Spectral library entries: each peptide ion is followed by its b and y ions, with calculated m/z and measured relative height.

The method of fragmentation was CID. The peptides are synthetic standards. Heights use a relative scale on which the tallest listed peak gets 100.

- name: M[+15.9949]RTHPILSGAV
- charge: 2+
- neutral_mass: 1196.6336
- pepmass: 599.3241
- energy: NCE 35
mass, Intensity, Ion
189.123, 0.4, y2
246.145, 0.8, y3
304.144, 0.7, b2
320.155, 1.4, b5++
333.177, 3.5, y4
376.697, 14.6, b6++
397.232, 0.6, y8++
405.191, 1.5, b3
433.239, 31.5, b7++
446.261, 9.6, y5
476.755, 17.3, b8++
505.266, 43.6, b9++
540.785, 100.0, b10++
542.250, 39.2, b4
559.345, 2.5, y6
639.303, 1.3, b5
656.398, 24.6, y7
752.387, 20.0, b6
793.457, 1.2, y8
865.471, 13.5, b7
894.504, 1.0, y9
952.503, 0.8, b8
1009.525, 0.9, b9
1050.605, 0.5, y10
1080.562, 0.7, b10

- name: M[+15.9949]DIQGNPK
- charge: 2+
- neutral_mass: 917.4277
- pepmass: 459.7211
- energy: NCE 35
mass, Intensity, Ion
147.113, 5.0, y1
208.119, 0.3, y4++
244.166, 35.0, y2
263.070, 42.8, b2
272.148, 2.5, y5++
328.690, 6.0, y6++
358.208, 14.9, y3
376.154, 72.5, b3
386.203, 5.3, y7++
415.230, 84.5, y4
504.212, 23.1, b4
543.289, 100.0, y5
561.234, 5.9, b5
656.373, 48.1, y6
675.277, 26.9, b6
771.400, 13.4, y7
772.329, 7.9, b7

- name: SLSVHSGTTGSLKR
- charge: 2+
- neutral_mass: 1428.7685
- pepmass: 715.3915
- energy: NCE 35
mass, Intensity, Ion
201.123, 0.6, b2
288.155, 5.4, b3
303.214, 1.8, y2
385.196, 0.1, b8++
387.224, 0.6, b4
410.238, 0.4, y8++
416.298, 2.1, y3
435.719, 0.2, b9++
453.754, 1.2, y9++
464.230, 0.1, b10++
503.330, 3.3, y4
522.283, 51.8, y10++
524.283, 21.0, b5
560.352, 9.7, y5
564.288, 0.6, b12++
571.817, 17.2, y11++
611.315, 14.3, b6
615.333, 54.6, y12++
628.336, 0.8, b13++
661.399, 11.9, y6
668.336, 3.6, b7
671.875, 4.8, y13++
762.447, 10.1, y7
769.384, 4.7, b8
819.468, 52.7, y8
870.432, 3.5, b9
906.500, 100.0, y9
927.453, 2.1, b10
1014.485, 1.9, b11
1043.559, 59.2, y10
1127.569, 3.3, b12
1142.628, 3.3, y11
1229.660, 6.2, y12
1255.664, 15.9, b13